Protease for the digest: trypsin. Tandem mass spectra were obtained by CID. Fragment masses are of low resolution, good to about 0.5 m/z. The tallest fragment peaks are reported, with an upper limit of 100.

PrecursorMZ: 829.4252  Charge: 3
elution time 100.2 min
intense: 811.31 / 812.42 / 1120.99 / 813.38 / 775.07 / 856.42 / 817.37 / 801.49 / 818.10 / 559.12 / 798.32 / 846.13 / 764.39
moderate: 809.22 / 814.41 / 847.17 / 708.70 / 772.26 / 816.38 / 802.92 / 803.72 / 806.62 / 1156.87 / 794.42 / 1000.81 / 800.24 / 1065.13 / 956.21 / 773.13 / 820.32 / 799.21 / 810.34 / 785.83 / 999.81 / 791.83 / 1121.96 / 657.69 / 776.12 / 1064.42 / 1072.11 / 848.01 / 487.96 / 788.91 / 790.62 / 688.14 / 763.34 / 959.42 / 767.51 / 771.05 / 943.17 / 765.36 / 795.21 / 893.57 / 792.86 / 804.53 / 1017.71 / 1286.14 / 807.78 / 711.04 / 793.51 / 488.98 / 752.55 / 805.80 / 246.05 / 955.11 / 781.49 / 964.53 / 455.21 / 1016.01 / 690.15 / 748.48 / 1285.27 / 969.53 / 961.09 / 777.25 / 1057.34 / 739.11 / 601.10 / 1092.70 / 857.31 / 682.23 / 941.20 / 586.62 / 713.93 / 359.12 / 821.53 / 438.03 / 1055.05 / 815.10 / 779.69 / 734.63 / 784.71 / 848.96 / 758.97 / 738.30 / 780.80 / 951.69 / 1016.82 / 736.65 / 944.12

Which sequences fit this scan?
ANVAVDEMIQTLNQLASEAEIAR (confidence 0.98)

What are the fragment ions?
246.05: y2
359.12: y3
487.96: y4
559.12: y5
688.14: y6
775.07: y7
846.13: y8
601.10: y11++
657.69: y12++
772.26: y14++
943.17: b9
586.62: b11++
764.39: b14++
856.42: b16++
964.53: b18++
999.81: b19++
1064.42: b20++
1120.99: b21++
438.03: b5-NH3
776.12: y7 isotope
944.12: b9 isotope

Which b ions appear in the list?
b9, b11, b14, b16, b18, b19, b20 and b21.

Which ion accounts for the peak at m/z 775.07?
The ion y7 gives the peak at m/z 775.07; it corresponds to the last 7 residues (SEAEIAR), charge 1+.

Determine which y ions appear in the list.
y2, y3, y4, y5, y6, y7, y8, y11, y12 and y14.